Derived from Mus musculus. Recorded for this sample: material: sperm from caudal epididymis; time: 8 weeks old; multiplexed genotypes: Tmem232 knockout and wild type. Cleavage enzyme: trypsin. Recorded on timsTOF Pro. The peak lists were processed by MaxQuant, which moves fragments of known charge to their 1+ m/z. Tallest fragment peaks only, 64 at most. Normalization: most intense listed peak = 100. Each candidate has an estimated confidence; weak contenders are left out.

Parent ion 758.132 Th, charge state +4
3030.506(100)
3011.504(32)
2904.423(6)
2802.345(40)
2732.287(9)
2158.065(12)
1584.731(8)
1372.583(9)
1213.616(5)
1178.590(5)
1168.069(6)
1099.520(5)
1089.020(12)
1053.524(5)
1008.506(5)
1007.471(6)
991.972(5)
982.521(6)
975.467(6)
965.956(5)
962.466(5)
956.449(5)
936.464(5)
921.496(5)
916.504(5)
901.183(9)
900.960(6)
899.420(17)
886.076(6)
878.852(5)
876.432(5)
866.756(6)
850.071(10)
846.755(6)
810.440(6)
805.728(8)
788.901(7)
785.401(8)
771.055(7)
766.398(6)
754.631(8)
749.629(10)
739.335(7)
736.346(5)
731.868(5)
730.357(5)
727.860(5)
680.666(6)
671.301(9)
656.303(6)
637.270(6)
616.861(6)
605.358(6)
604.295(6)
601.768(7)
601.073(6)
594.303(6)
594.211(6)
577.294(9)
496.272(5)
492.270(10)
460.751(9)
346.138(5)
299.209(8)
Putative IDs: unknown
Neutral mass: 3028.499 Da